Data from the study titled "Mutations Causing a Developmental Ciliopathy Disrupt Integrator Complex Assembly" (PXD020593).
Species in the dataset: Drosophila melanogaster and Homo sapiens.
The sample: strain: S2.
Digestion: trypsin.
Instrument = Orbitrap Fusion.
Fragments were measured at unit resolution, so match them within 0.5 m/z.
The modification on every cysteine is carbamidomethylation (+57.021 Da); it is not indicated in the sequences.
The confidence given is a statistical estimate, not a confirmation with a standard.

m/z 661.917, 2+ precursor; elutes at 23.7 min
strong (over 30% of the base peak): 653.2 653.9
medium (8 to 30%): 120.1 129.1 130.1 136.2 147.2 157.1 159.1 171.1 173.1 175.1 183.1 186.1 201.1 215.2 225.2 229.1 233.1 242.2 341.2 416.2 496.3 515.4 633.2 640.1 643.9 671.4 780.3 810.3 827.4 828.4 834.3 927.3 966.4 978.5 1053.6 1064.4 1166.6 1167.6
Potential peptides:
* RLLLPNTLGLGR 0.99
Chemical formula: C59H107N19O15 | Monoisotopic mass: 1321.8194 Da | Cleavages seen: 6 of 11 | Protein: Heat shock protein 27 (Hsp27, P02518) | Protein positions: 43-54 | Species: Drosophila melanogaster | Residues whose order the peaks leave open: P5-T7, L8-G9, L10-G11
Fragment annotation:
175.1: y1
515.4: y5
827.4: y8
1053.6: y10
1166.6: y11
496.3: b4
978.5: b9
157.1: y1-H2O
129.1: a1
242.2: a2
653.2: p-H2O^2
653.9: p-NH3^2
828.4: y8 M+1
1167.6: y11 M+1